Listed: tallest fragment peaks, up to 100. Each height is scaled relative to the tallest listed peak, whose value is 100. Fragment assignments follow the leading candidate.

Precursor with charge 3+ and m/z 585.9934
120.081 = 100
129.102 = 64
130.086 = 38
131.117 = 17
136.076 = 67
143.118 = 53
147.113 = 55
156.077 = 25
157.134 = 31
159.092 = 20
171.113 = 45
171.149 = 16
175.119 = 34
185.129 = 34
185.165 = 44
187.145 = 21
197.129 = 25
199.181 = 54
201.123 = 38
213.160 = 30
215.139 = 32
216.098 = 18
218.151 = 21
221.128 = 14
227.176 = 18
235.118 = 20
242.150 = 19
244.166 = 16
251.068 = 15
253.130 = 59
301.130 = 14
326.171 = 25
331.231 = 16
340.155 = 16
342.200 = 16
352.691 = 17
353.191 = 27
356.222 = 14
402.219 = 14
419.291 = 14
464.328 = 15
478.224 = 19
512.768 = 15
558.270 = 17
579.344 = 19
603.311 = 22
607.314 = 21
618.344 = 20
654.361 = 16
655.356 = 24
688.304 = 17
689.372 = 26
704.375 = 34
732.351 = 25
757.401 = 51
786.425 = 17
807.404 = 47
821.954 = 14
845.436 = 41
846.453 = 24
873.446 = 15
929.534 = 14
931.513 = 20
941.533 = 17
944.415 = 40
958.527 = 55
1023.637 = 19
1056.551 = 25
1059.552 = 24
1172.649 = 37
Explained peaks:
y1 +K	147.113
y2 +A	218.151
y3 +L	331.231
y6 +SAE	618.344
y7 +A	689.372
y9 +EL	931.513
y10 +Q	1059.552
y11 +L	1172.649
y12(2+) +H	655.356
y14(2+) +VY	786.425
y15(2+) +A	821.954
b2 +IA	185.129
y1-18	129.102
y1-17	130.086
y2-17	201.123
b13-18(2+)	704.375
a2	157.134
imm Y	136.076
Ranked matches:
* IAVYHLQELASAELAK | 0.99
Monoisotopic mass: 1754.9567 Da; Precursor mass error: +1.0 ppm; Intensity explained: 29%; Source protein: Zinc finger protein 512 (ZNF512, Q96ME7); Taxon: Homo sapiens; Observed mass: 1754.958 Da

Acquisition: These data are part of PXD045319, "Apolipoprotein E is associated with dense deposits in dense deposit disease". The sample material stems from Homo sapiens. Sample details: material: laser-microdissected glomeruli (FFPE kidney biopsy). Proteins were cut into peptides with trypsin.